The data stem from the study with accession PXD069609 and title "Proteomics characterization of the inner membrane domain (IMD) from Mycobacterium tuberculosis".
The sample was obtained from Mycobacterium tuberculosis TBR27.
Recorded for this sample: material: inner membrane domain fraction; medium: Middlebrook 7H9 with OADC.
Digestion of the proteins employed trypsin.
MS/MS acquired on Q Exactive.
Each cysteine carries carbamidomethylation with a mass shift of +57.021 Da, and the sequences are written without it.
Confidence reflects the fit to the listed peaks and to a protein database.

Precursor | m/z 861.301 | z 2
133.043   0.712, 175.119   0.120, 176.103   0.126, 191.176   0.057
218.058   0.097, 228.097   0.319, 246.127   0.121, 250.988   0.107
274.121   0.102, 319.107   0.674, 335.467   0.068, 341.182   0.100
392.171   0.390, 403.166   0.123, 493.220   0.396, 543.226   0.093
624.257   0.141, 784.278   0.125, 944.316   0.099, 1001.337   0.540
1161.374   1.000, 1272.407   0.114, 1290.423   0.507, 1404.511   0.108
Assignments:
1161.374	y9
133.043	imm C(cam)
319.107	b3
1001.337	y8
1290.423	y10
493.220	y4
392.171	y3
624.257	y5
784.278	y6
403.166	internal CLE
246.127	internal CL-CO
175.119	y1
1272.407	y10-H2O
274.121	internal CL
944.316	y7
218.058	internal GC
543.226	b5-H2O
First choice: TGCLECGCCMTGCR
How sure: confident
Next best: n/a
PTMs: only the fixed ones
Calculated mass: 1720.5918 Da
Cleavages seen: 10 of 13
Protein match: Cholesterol oxidase (choD, P9WMV9)
Protein positions: 189-202
Species: Mycobacterium tuberculosis
Residues whose order the peaks leave open: T1-C3, G12-C13